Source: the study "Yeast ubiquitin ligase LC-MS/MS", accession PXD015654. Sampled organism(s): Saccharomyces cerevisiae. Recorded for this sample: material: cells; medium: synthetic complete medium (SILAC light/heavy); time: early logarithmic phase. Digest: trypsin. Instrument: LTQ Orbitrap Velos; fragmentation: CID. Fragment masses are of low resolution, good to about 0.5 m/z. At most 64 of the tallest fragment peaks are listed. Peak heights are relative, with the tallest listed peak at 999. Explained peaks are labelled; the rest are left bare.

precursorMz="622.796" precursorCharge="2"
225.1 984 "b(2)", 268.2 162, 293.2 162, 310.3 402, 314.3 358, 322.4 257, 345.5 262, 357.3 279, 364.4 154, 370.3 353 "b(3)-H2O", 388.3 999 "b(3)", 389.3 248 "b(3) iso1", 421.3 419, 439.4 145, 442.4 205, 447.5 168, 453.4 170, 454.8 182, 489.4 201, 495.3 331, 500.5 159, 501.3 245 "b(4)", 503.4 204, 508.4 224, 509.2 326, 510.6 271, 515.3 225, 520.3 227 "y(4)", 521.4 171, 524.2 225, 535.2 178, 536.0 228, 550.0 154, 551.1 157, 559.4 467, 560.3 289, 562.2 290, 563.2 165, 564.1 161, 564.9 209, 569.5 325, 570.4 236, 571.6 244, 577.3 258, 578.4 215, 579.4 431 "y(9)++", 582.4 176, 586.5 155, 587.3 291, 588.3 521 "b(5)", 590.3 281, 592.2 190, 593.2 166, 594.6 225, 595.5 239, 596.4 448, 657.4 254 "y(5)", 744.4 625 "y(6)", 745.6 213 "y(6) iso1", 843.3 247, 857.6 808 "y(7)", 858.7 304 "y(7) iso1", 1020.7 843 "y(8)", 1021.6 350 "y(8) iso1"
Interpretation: SHYLSHC(+57.02)NVK (prob. 0.99)
Modified residues: carbamidomethylation on C7
Calculated monoisotopic mass: 1243.5768 Da
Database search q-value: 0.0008
Protein match: Carbonic anhydrase (NCE103, P53615)
Protein positions: 165-174
Species: Saccharomyces cerevisiae